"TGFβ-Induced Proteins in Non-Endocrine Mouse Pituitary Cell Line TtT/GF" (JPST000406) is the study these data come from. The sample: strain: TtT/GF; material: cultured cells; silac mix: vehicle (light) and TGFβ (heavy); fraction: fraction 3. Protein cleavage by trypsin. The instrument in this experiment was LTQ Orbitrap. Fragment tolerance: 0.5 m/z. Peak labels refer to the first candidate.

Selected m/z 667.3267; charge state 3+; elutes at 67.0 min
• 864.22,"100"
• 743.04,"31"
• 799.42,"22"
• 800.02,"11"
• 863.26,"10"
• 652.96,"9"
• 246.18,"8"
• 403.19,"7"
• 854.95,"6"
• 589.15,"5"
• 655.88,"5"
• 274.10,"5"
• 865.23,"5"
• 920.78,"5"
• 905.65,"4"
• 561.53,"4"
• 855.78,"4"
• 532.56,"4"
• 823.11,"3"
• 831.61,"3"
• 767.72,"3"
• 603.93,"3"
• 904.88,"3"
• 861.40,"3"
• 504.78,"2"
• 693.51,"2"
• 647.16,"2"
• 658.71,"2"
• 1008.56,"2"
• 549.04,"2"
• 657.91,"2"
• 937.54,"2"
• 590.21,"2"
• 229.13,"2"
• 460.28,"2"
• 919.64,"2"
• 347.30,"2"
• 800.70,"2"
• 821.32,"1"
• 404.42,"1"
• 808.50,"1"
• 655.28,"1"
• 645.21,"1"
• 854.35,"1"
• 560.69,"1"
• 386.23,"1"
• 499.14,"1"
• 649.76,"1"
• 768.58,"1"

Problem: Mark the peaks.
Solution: y5+ = 693.51 | y8++ +AED = 504.78 | y9++ +L = 561.53 | y12++ +FSE = 743.04 | y13++ +L = 799.42 | y14++ +E = 864.22 | y15++ +L = 920.78 | b2+ +C(cam)L = 274.10 | b3+ +E = 403.19 | b9++ = 532.56 | y14-H2O++ = 854.95 | b7-H2O+ = 861.40 | a2+ = 246.18

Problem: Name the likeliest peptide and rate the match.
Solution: C(cam)LELFSELAEDK(+6)ENYK(+6) - 0.99

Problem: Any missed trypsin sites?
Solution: None were missed.

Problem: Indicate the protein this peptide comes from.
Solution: Heat shock protein HSP 90-beta (Hsp90ab1, P11499), residues 412 to 427.

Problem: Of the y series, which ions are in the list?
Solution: y5, y8, y9, y12, y13, y14 and y15.